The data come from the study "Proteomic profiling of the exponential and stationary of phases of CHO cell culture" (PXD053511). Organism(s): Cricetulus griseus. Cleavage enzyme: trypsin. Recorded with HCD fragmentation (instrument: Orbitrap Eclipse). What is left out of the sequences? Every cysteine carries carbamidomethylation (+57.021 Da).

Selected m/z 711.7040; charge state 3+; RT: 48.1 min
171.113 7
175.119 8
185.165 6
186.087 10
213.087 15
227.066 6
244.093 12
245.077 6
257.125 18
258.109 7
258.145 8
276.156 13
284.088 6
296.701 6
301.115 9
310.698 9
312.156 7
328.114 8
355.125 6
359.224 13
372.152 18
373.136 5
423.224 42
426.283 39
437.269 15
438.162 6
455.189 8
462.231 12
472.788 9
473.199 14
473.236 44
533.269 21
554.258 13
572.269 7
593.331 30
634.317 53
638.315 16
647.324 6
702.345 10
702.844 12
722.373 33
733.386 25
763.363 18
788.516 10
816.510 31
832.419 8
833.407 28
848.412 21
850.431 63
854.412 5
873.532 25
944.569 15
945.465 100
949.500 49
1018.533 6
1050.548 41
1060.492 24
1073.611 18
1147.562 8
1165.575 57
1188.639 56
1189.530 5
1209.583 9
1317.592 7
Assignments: {"175.119": "y1", "462.231": "y4", "533.269": "y5", "634.317": "y6", "733.386": "y7", "848.412": "y8", "945.465": "y9", "473.236": "y9++", "1060.492": "y10", "1189.530": "y11", "1317.592": "y13", "854.412": "y17++", "171.113": "b2", "426.283": "b4", "310.698": "b6++", "359.224": "b7++", "816.510": "b8", "873.532": "b9", "437.269": "b9++", "944.569": "b10", "472.788": "b10++", "1073.611": "b11", "1188.639": "b12", "788.516": "a8", "213.087": "int DP", "227.066": "int ED-H2O", "245.077": "int ED", "258.109": "int GAE", "312.156": "int PDV", "328.114": "int DPD", "373.136": "int GAED"}
Potential peptides:
1) VAVRPPPVGAEDPDVTASAER | 99%
Error: +1.9 ppm | Bonds covered: 15 of 20 | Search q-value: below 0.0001 | Protein's organism: Cricetulus griseus | Order not shown by the fragments: V1-A2, V3-R4, S18-E20
Probable co-eluting peptide: AGQDTVQEGIFEK (2+, m/z 711.35): b3 257.125, y2 276.156, b4 372.152, y3 423.224, b5 473.199, b6 572.269, y5 593.331, y6 722.373, y7 850.431, y8 949.500, y9 1050.548, y10 1165.575